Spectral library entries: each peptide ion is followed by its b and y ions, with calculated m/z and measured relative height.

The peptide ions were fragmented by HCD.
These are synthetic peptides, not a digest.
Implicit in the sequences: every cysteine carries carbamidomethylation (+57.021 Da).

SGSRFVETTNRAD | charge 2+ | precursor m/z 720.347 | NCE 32
618.310; 1000 b11++
653.829; 500 b12++
677.321; 500 y6+
763.373; 500 b7+
806.364; 250 y7+
1052.501; 500 y9+

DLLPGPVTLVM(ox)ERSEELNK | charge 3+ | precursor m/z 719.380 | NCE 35
147.113; 340 y1+
229.118; 1000 b2+
261.156; 270 y2+
342.202; 110 b3+
374.240; 80 y3+
503.282; 40 y4+
593.329; 10 b6+
625.806; 30 y10++
682.348; 60 y11++
732.872; 220 y12++
782.406; 60 y13++
830.932; 150 y14++
859.443; 230 y15++
875.458; 30 y7+
907.969; 430 y16++
964.512; 30 y17++
1004.501; 20 y8+
1151.536; 30 y9+
1250.604; 30 y10+

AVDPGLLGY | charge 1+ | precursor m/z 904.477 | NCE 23
352.187; 20 y3+
383.193; 60 b4+
440.214; 50 b5+
465.271; 20 y4+
553.298; 590 b6+
619.345; 990 y6+
666.382; 1000 b7+
723.404; 240 b8+
734.372; 210 y7+

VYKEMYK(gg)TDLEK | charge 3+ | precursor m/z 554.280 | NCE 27
147.113; 100 y1+
263.139; 80 b2+
276.155; 40 y2+
389.239; 110 y3+
391.234; 20 b3+
424.230; 60 y6++
504.266; 80 y4+
505.761; 100 y7++
520.277; 40 b4+
528.763; 50 b7++
571.282; 30 y8++
605.314; 350 y5+
651.317; 60 b5+
699.850; 790 y10++
781.382; 1000 y11++
814.380; 60 b6+
847.452; 110 y6+
1010.515; 90 y7+
1141.556; 50 y8+
1270.598; 90 y9+
1272.593; 20 b9+

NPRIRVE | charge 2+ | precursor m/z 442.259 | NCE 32
148.060; 567 y1+
212.103; 95 b2+
247.129; 338 y2+
258.661; 68 y4++
319.198; 959 b5++
336.711; 162 y5++
368.204; 230 b3+
368.732; 257 b6++
385.238; 473 y6++
403.230; 365 y3+
516.314; 1000 y4+

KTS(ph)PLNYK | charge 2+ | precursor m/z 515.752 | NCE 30
147.113; 602 y1+
230.150; 226 b2+
310.176; 247 y2+
424.219; 258 y3+
634.356; 1000 y5+
721.328; 215 b6+
801.354; 118 y6+
884.391; 161 b7+
902.402; 376 y7+